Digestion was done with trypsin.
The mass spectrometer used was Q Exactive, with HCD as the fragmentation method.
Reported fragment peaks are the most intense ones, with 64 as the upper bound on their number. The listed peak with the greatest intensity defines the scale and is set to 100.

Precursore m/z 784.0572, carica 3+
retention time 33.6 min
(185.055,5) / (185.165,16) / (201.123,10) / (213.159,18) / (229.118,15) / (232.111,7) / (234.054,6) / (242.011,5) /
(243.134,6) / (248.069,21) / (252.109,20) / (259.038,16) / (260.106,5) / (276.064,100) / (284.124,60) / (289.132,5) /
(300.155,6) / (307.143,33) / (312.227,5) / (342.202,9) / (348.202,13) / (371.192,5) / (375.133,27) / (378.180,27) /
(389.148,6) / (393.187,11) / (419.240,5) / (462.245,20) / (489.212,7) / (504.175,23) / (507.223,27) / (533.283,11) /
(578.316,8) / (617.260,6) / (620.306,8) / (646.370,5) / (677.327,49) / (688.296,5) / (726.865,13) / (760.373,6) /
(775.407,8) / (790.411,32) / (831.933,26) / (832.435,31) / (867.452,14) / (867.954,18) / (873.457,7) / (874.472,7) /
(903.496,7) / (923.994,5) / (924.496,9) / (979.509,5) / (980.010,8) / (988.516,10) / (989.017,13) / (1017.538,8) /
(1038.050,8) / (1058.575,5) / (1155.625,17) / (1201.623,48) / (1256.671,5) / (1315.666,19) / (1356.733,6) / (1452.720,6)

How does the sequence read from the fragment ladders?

Precursor (3+) at m/z 784.0572: neutral mass 2349.150 Da.

y-ion ladder, read starting at the C-terminus, from H2O plus a proton (19.018):
y2 307.143: +288.125 = tentatively C(+57.02) + K, order unknown
y3 378.180: +71.037 = A
y4 507.223: +129.043 = E
y5 620.306: +113.083 = L/I
y6 677.327: +57.021 = G
y7 790.411: +113.084 = L/I
y8 903.496: +113.085 = L/I
y9 1017.538: +114.042 = N
y11 1201.623: +184.085 = tentatively P + S, order unknown
y12 1315.666: +114.043 = N
y13 1452.720: +137.054 = H
Delta mass, final y ion to intact peptide (MH+): 897.44 = an unassigned stretch

Starting from a proton (1.007), the b series reads from the N-terminus:
b2 276.064: +275.057 = tentatively C(+57.02) + D, order unknown
b3 375.133: +99.069 = V
b4 504.175: +129.042 = E
b5 617.260: +113.085 = L/I
b6 688.296: +71.036 = A

b 688.296 plus y 1452.720 differs from the neutral mass plus two protons by 210.15 = tentatively L/I + P, order unknown

Together the steps give [275.057]VELA[210.15]HN[184.085]NLLGLEA[288.125], with each open stretch written as its mass. Leu and Ile weigh the same, so both are written L.

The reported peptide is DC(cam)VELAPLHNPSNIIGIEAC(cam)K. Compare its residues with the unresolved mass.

The gap of 275.057 is DC(cam), calculated 275.058.
The gap of 210.15 is PL, calculated 210.137.
The gap of 184.085 is PS, calculated 184.085.
The gap of 288.125 is C(cam)K, calculated 288.126.
Peptide mass: 2349.146 Da (calculated).

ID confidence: 0.99
Interpreted peaks: internal VE-CO 201.12; internal VE 229.12; internal C(cam)V-CO 232.11; internal EL 243.13; a2 248.07; internal HN 252.11; internal C(cam)V 260.11; b2 276.06; y2-H2O 289.13; internal GIE 300.16; y2 307.14; internal VEL 342.20; internal PLH 348.20; internal GIEA 371.19; b3 375.13; y3 378.18; internal C(cam)VE 389.15; internal APLH 419.24; internal PLHN 462.25; y4-H2O 489.21; b4 504.18; y4 507.22; b5 617.26; y5 620.31; y6 677.33; b6 688.30; y13^2 726.87; y7 790.41; y15^2 831.93; y15^2 isotope 832.44; y16^2 867.45; y16^2 isotope 867.95; y8 903.50; y17^2 923.99; y17^2 isotope 924.50; y18-H2O^2 979.51; y18-NH3^2 980.01; y18^2 988.52; y18^2 isotope 989.02; y9 1017.54; y19^2 1038.05; y11 1201.62; y12 1315.67; y13 1452.72